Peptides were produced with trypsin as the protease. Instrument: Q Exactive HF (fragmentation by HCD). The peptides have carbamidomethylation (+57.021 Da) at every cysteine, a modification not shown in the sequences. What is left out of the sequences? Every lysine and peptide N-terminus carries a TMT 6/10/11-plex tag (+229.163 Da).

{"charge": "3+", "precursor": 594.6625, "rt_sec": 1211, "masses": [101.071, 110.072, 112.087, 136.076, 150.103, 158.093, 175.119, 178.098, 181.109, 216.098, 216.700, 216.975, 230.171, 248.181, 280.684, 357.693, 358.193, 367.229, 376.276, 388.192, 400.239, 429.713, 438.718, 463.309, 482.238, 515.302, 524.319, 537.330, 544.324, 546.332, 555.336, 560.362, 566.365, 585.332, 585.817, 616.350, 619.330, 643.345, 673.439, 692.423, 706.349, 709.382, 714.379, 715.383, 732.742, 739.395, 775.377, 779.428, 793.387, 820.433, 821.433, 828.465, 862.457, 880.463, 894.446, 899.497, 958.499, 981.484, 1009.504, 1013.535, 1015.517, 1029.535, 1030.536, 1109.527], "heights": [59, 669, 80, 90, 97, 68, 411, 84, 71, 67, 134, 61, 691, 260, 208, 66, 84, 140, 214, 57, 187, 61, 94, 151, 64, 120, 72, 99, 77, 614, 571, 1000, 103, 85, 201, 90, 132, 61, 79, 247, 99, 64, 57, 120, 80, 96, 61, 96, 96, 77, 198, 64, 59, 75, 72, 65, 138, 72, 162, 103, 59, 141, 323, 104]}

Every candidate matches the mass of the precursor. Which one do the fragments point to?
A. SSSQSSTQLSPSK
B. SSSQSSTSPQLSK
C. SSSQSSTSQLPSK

Option C, SSSQSSTSQLPSK.

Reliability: high
Fragment ions: 560.362: y(3), 230.171: intact tag, 376.276: y(1), 280.684: y(3)^2, 463.309: y(2), 619.330: b(4), 1109.527: b(9), 706.349: b(5), 793.387: b(6), 673.439: y(4), 894.446: b(7), 981.484: b(8), 775.377: b(6)-18, 101.071: Imm-Q
Likely interfering peptide: HFEALANR, charge 2, m/z 593.83; its peaks: 175.119: y(1), 544.324: y(5), 643.345: b(3), 714.379: b(4), 820.433: y(7)